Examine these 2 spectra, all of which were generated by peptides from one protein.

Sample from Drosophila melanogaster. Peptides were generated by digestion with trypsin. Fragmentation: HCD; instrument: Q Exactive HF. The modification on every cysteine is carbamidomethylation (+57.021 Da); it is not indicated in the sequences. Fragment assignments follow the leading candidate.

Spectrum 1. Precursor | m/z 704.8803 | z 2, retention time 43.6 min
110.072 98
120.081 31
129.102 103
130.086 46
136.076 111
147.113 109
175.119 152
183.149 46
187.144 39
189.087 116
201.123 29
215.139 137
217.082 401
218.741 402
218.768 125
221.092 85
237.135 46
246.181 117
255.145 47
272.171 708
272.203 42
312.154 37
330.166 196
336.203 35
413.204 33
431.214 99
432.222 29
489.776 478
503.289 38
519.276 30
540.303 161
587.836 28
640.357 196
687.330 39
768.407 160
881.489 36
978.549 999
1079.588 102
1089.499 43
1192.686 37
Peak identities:
175.119,y1
503.289,y4
640.357,y5
768.407,y6
881.489,y7
978.549,y8
489.776,y8²⁺
1079.588,y9
540.303,y9²⁺
1192.686,y10
217.082,b2
330.166,b3
431.214,b4
587.836,y10-H2O²⁺
312.154,b3-H2O
413.204,b4-H2O
189.087,a2
187.144,int LT-CO
215.139,int LT
110.072,imm(H)
Peptide: SELTPLQHNITR [0.99]

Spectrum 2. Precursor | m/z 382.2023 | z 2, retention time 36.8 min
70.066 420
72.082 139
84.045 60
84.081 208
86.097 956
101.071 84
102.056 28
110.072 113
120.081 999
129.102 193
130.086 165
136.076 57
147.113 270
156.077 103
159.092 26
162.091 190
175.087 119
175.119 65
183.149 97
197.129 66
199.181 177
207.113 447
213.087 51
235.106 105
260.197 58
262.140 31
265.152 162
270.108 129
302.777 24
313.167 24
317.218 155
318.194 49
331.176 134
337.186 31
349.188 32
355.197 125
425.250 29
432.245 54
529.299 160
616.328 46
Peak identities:
147.113,y1
260.197,y2
317.218,y3
432.245,y4
529.299,y5
265.152,y5²⁺
616.328,y6
235.106,b2
129.102,y1-H2O
130.086,y1-NH3
207.113,a2
213.087,int PD
270.108,int PDG
70.066,imm(P)
84.081,imm(K-NH3)
86.097,imm(L/I)
120.081,imm(F)
Peptide: FSPDGLK [0.99]

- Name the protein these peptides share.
  WD repeat-containing protein 26 homolog (CG7611, Q7K0L4).

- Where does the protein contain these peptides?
  SELTPLQHNITR (197-208), FSPDGLK (322-328).

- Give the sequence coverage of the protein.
  The peptides include 19 of the 630 residues of the protein (3%).